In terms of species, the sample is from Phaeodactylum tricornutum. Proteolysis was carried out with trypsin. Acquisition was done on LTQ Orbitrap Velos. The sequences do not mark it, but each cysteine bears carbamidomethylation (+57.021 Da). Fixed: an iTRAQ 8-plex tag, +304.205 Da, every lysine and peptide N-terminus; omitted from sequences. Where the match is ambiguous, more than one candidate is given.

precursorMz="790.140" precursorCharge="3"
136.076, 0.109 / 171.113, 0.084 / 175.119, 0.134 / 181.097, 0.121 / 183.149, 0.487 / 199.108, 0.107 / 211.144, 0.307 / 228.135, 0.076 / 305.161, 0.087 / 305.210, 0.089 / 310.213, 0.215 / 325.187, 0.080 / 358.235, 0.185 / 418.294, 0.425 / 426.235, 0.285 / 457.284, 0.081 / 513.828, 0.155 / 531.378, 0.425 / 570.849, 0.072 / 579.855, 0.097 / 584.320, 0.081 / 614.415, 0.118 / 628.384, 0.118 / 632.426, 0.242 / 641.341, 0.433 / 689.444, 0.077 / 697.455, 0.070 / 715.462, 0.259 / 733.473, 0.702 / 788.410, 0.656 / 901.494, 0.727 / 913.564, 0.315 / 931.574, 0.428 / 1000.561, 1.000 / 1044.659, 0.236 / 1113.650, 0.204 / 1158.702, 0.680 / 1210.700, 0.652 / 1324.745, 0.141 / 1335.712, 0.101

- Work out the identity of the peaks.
  175.119 → y1 +R
584.320 → y4 +YVF
641.341 → y5 +G
788.410 → y6 +F
901.494 → y7 +I
1000.561 → y8 +V
1113.650 → y9 +I
1210.700 → y10 +P
1324.745 → y11 +N
418.294 → b1 +L
531.378 → b2 +I
632.426 → b3 +T
733.473 → b4 +T
931.574 → b6 +PT
1044.659 → b7 +L
1158.702 → b8 +N
305.161 → y2-NH3
614.415 → b3-H2O
715.462 → b4-H2O
913.564 → b6-H2O
171.113 → internal TP-CO
181.097 → internal TP-H2O
183.149 → internal PI-CO
199.108 → internal TP
211.144 → internal PI
228.135 → internal LN
310.213 → internal PIV
325.187 → internal LNP
426.235 → internal PTLN
136.076 → Y immonium
305.210 → tag ion

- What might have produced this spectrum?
  LITTPTLNPIVIFGYVFR (prob. 0.99)

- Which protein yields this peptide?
  Photosystem II CP43 reaction center protein (psbC, A0A6B9XQU0), residues 196 to 213.

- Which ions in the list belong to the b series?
  b1, b2, b3, b4, b6, b7 and b8.

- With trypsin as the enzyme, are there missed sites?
  Zero.